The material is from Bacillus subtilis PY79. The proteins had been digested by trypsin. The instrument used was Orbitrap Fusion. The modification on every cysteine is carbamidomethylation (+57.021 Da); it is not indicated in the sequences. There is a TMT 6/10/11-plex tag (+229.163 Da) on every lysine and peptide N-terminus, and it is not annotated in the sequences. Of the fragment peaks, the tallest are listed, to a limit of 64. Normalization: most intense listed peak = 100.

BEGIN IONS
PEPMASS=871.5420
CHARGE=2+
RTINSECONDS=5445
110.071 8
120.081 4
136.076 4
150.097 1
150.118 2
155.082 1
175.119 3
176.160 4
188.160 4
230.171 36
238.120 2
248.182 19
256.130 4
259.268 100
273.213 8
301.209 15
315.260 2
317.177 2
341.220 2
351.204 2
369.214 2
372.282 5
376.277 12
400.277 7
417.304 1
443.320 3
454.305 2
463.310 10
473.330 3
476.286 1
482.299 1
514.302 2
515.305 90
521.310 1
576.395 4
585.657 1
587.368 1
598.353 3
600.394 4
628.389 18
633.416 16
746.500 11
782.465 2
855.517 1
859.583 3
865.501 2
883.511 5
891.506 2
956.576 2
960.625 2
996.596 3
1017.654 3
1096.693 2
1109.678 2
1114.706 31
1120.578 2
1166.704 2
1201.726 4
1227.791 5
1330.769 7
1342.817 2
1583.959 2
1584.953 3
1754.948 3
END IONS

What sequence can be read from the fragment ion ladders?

Precursor: m/z 871.5420; charge: 2+; neutral mass: 1741.069 Da.

y series, read from the C-terminus, beginning at water plus a proton (19.018):
y1 376.277: +357.259 = K(+229.16)
y2 463.310: +87.033 = S
y3 576.395: +113.085 = L/I
y4 633.416: +57.021 = G
y5 746.500: +113.084 = L/I
y6 859.583: +113.083 = L/I
y7 960.625: +101.042 = T
y8 1017.654: +57.029 = G
y9 1114.706: +97.052 = P
y10 1227.791: +113.085 = L/I
y11 1342.817: +115.026 = D
From the end of the y ladder to the whole peptide (MH+): 399.26 = maybe A + V, or G + L/I, after taking off the terminal +229.16; order not shown

The b series goes from the N-terminus, and its starting value is a proton (1.007):
b1 301.209: +300.202 = A with the terminal +229.16
b2 400.277: +99.068 = V
b3 515.305: +115.028 = D
b4 628.389: +113.084 = L/I
b6 782.465: +154.076 = maybe G + P; order not shown
b7 883.511: +101.046 = T
b8 996.596: +113.085 = L/I
b9 1109.678: +113.082 = L/I
b10 1166.704: +57.026 = G
End of the b ladder to MH+ - H2O: 557.36 = a gap that this step does not resolve

The peptide matched here is AVDIPGTILGLSK; its mass is calculated as 1741.076 Da. Caveat: nothing in these steps tells L from I.

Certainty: confident
Labelled peaks: 155.082 -> PG internal | 230.171 -> cleaved tag | 238.120 -> PGT-H2O internal | 256.130 -> PGT internal | 273.213 -> a1 | 301.209 -> b1 | 369.214 -> IPGT internal | 372.282 -> a2 | 376.277 -> y1 | 400.277 -> b2 | 463.310 -> y2 | 482.299 -> PGTIL internal | 515.305 -> b3 | 576.395 -> y3 | 600.394 -> a4 | 628.389 -> b4 | 633.416 -> y4 | 746.500 -> y5 | 782.465 -> b6 | 855.517 -> a7 | 859.583 -> y6 | 865.501 -> b7-H2O | 883.511 -> b7 | 960.625 -> y7 | 996.596 -> b8 | 1017.654 -> y8 | 1096.693 -> y9-H2O | 1109.678 -> b9 | 1114.706 -> y9 | 1166.704 -> b10 | 1227.791 -> y10 | 1342.817 -> y11